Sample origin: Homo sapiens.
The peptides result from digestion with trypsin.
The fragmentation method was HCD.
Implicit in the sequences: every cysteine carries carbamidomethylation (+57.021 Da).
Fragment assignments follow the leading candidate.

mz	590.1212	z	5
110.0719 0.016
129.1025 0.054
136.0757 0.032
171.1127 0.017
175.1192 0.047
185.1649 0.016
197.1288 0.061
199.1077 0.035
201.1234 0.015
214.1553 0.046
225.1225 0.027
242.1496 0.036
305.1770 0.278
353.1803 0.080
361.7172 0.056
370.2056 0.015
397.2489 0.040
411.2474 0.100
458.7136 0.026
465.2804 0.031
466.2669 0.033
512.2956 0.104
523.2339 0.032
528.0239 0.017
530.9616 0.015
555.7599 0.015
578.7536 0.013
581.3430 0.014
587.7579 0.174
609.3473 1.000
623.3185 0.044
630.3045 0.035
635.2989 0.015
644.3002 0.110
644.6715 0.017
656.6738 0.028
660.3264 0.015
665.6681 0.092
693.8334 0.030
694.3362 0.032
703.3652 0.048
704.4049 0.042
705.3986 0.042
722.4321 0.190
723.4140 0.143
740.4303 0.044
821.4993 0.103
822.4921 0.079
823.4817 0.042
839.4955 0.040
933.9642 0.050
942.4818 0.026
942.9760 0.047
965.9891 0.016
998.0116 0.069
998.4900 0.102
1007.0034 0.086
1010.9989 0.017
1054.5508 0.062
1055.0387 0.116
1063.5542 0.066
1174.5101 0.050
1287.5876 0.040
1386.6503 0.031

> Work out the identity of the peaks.
immonium H 110.0719 | internal-PT-CO 171.1127 | y1+ 175.1192 | internal-VP 197.1288 | internal-PT 199.1077 | a2+ 214.1553 | b2-NH3+ 225.1225 | b2+ 242.1496 | y5++ 305.1770 | b3-NH3+ 353.1803 | y6++ 361.7172 | b3+ 370.2056 | y3+ 411.2474 | b4-H2O+ 465.2804 | b4-NH3+ 466.2669 | y4+ 512.2956 | y5+ 609.3473 | y18+++ 703.3652 | y6-NH3+ 705.3986 | y6+ 722.4321 | b6+ 740.4303 | y7+ 821.4993 | b7+ 839.4955 | b16-NH3++ 933.9642 | b16++ 942.4818 | b16++ isotope 942.9760 | b17-NH3++ 998.4900 | b17++ 1007.0034 | y18++ 1054.5508 | b18-NH3++ 1055.0387 | b18++ 1063.5542

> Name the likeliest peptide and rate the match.
1. QLQLKEVPTLDRADM(+15.99)EELVIPTHVR (99%)

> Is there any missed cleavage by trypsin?
The peptide has 2, after K5 and R12.

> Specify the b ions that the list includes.
b2, b3, b6, b7, b16, b17 and b18.

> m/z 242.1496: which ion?
The peak at m/z 242.1496 is the ion b2+, which here means the first 2 residues (QL), charge 1+.

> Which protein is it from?
Left-right determination factor 1 (LEFTY1, O75610), residues 34 to 58.